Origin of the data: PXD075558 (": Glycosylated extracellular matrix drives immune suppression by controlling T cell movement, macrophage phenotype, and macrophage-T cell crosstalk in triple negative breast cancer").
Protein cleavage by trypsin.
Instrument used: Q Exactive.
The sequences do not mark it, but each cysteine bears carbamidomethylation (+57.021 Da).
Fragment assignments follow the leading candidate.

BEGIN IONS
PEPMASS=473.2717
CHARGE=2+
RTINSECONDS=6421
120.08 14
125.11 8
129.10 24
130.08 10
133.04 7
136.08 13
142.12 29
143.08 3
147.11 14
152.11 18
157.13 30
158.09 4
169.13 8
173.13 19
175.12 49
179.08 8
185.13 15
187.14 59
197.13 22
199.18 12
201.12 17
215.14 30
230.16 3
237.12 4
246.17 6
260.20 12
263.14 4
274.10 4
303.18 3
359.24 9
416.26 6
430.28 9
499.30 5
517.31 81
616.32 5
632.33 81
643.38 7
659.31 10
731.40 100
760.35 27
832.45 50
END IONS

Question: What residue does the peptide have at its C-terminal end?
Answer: Residue: arginine (R).

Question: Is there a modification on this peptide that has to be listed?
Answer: None to report.

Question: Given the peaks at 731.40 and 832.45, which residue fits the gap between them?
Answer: The spacing comes out at 101.05. That corresponds to threonine (T), residue mass 101.05.

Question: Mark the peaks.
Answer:
- y1, 175.12
- y3, 359.24
- y4, 430.28
- y5, 517.31
- y6, 632.33
- y7, 731.40
- y8, 832.45
- b2, 215.14
- y1-17, 158.09
- y5-18, 499.30
- b2-18, 197.13
- a2, 187.14
- internal TV-28, 173.13
- internal TV, 201.12
- internal DSA, 274.10

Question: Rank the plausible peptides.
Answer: LTVDSAIAR
P(correct): 0.99
Close rivals: none

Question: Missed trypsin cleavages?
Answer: There are none.

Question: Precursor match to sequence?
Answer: That is an error of -0.3 ppm, since the calculated m/z is 473.2718.

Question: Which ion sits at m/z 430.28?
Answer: That peak, m/z 430.28, is y4: the last 4 residues (AIAR), charge 1+.

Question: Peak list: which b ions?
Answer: b2.